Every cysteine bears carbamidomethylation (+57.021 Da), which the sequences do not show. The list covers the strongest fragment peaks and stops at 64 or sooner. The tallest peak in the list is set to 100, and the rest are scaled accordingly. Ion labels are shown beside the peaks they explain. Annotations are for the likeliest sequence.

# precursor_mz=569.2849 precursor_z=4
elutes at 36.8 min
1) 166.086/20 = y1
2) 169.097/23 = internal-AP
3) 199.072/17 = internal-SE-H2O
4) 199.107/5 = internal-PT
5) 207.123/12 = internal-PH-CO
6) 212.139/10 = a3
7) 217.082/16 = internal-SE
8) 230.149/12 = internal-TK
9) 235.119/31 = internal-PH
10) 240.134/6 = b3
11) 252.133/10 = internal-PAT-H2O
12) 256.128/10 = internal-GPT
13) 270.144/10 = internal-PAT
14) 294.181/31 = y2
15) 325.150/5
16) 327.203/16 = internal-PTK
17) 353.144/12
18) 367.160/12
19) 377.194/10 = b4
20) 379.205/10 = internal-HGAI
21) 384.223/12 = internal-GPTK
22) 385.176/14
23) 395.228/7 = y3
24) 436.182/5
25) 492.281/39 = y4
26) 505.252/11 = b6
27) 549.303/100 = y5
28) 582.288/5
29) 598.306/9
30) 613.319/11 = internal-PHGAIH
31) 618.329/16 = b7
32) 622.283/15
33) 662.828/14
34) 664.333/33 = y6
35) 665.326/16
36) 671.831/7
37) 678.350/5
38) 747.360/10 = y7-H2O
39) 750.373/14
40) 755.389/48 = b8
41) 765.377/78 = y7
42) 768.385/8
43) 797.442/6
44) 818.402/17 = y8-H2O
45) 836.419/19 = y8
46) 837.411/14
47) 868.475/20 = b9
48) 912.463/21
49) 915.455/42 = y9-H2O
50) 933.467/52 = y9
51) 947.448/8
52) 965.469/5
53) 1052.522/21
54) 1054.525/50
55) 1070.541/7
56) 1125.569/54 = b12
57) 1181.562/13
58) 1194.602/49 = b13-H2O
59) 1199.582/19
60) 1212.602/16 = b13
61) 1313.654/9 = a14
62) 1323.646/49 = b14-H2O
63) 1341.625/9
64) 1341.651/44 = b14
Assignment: AAPHGAIHLADASEPATDGPTKF
Estimated confidence: 99%
Not ruled out: none
Modifications: none | Elemental formula: C100H152N28O33 | Calculated mass: 2273.1077 Da | Error: +1.2 ppm | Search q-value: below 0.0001 | Species: Sordaria macrospora | Measured neutral mass: 2273.110 Da

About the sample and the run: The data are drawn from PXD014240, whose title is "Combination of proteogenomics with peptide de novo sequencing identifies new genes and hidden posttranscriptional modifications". The sample under study is from Sordaria macrospora. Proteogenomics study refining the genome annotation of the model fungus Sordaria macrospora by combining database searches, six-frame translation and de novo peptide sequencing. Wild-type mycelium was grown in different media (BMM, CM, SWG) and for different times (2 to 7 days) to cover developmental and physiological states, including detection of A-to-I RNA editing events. Experimental condition: strain: R19027 (wild type); genotype: wild type; genome: PRJNA391581; material: mycelium; time: 7 days; medium: BMM liquid medium; method: trypsin digestion, pH 8. Enzymatic digestion was performed using trypsin.